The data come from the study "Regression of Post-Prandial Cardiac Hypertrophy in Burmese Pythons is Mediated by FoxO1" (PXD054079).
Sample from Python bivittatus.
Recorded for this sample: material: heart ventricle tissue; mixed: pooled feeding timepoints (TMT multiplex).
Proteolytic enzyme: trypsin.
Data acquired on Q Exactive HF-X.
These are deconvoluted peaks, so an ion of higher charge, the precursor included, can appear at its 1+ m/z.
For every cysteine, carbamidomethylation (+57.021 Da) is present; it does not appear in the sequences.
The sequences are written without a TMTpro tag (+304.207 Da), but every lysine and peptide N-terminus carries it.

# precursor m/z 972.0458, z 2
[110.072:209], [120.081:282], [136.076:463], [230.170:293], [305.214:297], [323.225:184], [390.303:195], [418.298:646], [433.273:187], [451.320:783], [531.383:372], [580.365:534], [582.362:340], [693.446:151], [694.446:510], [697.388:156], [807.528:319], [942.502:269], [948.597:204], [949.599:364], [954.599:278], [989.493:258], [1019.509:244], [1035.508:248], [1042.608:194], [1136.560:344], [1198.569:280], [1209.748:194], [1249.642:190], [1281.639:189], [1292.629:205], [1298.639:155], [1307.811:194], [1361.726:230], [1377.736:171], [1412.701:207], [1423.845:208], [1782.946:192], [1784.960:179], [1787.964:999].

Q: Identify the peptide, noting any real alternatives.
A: ILYLFYEDMK - firm, 99%

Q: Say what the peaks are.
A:
immonium F: 120.081
immonium Y: 136.076
whole tag: 305.214
a1: 390.303
b1: 418.298
y1: 451.320
b2: 531.383
y2: 582.362
b3: 694.446
y3: 697.388
b4: 807.528
b5: 954.599
y5: 989.493
y6: 1136.560
y7: 1249.642
b8: 1361.726
y8: 1412.701

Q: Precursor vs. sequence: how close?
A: Theoretical m/z 972.0458; mass error 0.0 ppm.

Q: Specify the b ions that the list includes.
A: b1, b2, b3, b4, b5 and b8.

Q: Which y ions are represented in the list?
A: y1, y2, y3, y5, y6, y7 and y8.

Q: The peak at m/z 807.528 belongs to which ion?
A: That's b4 at m/z 807.528, in other words the first 4 residues (ILYL), charge 1+.